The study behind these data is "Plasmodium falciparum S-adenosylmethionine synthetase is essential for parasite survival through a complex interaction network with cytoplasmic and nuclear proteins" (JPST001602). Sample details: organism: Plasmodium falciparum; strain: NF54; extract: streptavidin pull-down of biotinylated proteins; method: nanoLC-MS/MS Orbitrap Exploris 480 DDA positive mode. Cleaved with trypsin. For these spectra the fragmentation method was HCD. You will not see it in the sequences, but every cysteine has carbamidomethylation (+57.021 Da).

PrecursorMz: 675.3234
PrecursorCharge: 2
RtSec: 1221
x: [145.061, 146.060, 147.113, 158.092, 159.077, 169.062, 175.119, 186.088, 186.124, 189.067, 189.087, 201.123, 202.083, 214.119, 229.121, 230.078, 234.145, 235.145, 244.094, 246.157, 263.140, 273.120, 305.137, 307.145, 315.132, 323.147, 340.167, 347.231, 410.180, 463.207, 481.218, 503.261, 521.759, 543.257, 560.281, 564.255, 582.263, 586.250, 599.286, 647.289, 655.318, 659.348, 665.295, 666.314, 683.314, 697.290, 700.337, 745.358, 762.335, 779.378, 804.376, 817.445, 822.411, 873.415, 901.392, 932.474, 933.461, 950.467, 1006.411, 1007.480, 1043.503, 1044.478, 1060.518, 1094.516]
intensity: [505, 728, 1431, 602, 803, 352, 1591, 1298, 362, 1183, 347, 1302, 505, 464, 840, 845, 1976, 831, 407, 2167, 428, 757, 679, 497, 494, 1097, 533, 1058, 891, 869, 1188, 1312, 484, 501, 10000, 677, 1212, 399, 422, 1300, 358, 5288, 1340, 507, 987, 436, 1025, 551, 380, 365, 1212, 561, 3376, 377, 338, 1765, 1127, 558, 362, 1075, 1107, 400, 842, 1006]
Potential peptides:
1. TGMQDENNIISK | very strong
Modified residues: none; Molecular formula: C54H92N16O22S; Matched intensity: 14%; Observed mass: 1348.632 Da; Order taken from the database: T1-G2, M3-Q4, E6-I9
Marked peaks:
147.113  y1
159.077  b2
234.145  y2
347.231  y3
521.759  y9-H2O^2
666.314  p-H2O^2
817.445  y7
932.474  y8
1043.503  y9-NH3